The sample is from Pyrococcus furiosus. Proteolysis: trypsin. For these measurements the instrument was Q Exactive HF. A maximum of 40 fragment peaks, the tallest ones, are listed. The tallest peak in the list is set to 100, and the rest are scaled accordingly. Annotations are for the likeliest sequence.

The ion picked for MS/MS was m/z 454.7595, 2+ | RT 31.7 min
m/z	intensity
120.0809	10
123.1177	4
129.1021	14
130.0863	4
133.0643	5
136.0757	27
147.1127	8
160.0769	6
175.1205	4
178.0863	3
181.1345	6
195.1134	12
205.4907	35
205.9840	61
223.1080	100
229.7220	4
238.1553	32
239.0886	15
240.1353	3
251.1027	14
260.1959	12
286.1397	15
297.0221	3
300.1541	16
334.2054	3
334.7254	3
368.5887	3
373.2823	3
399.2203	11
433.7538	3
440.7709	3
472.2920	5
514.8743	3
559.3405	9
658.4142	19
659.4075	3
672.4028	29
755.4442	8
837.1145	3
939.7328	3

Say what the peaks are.
y(1)+ +K 147.1127; y(2)+ +L 260.1959; y(3)+ +L 373.2823; y(5)+ +GE 559.3405; y(6)+ +V 658.4142; b(2)+ +SY 251.1027; y(1)-H2O+ 129.1021; y(1)-NH3+ 130.0863; a(2)+ 223.1080; int. VGE 286.1397; int. GEL 300.1541; int. VGEL 399.2203; Imm-Y 136.0757

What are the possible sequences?
1. SYVGELLK [99%]

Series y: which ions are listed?
y1, y2, y3, y5 and y6.

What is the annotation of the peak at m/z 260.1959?
You are looking at y(2)+ at m/z 260.1959, which corresponds to the last 2 residues (LK), charge 1+.

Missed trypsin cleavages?
The peptide contains none.

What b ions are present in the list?
b2.